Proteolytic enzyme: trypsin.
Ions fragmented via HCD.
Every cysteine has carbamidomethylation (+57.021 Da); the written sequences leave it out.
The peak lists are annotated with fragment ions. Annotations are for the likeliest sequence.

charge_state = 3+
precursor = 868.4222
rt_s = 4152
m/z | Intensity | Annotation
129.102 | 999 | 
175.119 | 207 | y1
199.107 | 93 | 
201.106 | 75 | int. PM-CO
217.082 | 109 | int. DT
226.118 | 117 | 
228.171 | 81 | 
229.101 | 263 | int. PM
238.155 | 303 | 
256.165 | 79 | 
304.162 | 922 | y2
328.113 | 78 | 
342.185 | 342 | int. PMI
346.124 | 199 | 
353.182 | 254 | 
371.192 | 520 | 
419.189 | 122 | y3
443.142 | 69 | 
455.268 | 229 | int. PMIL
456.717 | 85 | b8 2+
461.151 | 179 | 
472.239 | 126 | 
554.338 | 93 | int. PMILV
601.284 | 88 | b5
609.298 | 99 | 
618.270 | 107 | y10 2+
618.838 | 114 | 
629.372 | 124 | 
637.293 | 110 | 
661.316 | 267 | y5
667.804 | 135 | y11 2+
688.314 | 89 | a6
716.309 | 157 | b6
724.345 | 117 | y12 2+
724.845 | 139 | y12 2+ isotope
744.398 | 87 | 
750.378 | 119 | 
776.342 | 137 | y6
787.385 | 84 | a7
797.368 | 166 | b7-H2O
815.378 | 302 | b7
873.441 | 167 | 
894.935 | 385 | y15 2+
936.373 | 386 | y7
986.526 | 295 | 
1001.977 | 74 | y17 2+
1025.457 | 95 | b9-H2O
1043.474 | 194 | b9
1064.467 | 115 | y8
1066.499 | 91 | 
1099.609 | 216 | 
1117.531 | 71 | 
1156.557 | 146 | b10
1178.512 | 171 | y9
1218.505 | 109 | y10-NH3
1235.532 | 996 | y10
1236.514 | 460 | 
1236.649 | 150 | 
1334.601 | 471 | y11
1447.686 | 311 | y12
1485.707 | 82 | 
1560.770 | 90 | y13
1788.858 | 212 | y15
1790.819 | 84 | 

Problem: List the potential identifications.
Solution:
1. (ac)-VKDTDDVPMILVGNKCDLEDER - 90%

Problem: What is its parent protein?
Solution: Ras-related protein Rap-1b (RAP1B, P61224), residues 103 to 124 (not unique: other genes encoding it, 1).

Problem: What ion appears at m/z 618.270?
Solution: At m/z 618.270: y10 2+, corresponding to the last 10 residues (GNKCDLEDER), charge 2+.

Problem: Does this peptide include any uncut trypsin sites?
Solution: 2 missed, following K2 and K15.